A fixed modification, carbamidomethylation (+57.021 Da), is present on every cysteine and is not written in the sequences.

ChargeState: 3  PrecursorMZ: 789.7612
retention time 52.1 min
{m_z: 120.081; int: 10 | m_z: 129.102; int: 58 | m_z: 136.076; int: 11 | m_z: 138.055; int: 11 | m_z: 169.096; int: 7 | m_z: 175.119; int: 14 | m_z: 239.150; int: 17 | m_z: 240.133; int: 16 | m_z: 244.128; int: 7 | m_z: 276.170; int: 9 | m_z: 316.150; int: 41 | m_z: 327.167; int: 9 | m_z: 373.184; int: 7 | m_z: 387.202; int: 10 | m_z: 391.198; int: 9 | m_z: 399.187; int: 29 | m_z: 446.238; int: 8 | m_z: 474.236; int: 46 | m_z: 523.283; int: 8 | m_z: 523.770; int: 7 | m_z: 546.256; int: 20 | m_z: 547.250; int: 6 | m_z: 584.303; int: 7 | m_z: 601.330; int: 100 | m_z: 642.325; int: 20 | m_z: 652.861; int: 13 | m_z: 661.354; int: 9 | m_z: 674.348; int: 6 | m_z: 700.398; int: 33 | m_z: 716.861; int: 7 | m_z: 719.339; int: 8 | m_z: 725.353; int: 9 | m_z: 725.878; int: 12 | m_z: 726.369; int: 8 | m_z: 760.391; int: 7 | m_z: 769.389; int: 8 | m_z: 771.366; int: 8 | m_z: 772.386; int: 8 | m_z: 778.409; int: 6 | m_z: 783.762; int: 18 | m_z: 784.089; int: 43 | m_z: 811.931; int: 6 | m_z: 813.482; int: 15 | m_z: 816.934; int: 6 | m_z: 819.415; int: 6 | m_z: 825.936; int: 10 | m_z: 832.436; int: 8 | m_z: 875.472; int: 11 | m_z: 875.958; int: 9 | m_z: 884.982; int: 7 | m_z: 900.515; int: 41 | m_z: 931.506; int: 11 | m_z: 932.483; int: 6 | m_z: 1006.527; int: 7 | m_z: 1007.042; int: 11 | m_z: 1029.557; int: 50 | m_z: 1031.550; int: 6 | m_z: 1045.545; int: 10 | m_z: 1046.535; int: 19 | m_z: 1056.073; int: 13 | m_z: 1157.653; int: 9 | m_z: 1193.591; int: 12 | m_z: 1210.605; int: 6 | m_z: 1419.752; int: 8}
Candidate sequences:
1) QKVDQHLVDFKESLVPVTER: confident
Modifications: none; Precursor error: +1.0 ppm; Bonds covered: 11 of 19; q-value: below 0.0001; From protein: Apolipoprotein A-IV (A0A8C4DD04); Residues: 218-237; Protein's organism: Dicentrarchus labrax; Order taken from the database: Q1-V3, D4-Q5, H6-V8, P16-E19
Annotation:
b2-H2O++	120.081
y1	175.119
b2-H2O	239.150
b2-NH3	240.133
y4-NH3++	244.128
FK internal	276.170
y3-H2O	387.202
DFK internal	391.198
b9-NH3++	523.770
y5-NH3	584.303
y5	601.330
y11++	652.861
b11-NH3++	661.354
y6	700.398
b13-NH3++	769.389
precursor-H2O+++	783.762
precursor-NH3+++	784.089
y7	813.482
b7-NH3	832.436
y15++	884.982
y8	900.515
b8-NH3	931.506
y17++	1006.527
y9	1029.557
b9-H2O	1045.545
b9-NH3	1046.535
y10	1157.653
b10-NH3	1193.591
y12	1419.752

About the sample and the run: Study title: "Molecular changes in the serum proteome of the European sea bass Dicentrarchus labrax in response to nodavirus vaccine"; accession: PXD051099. This one is from Dicentrarchus labrax. Experimental condition: material: blood serum. Peptides were generated by digestion with trypsin. Acquisition was done on Orbitrap Exploris 480.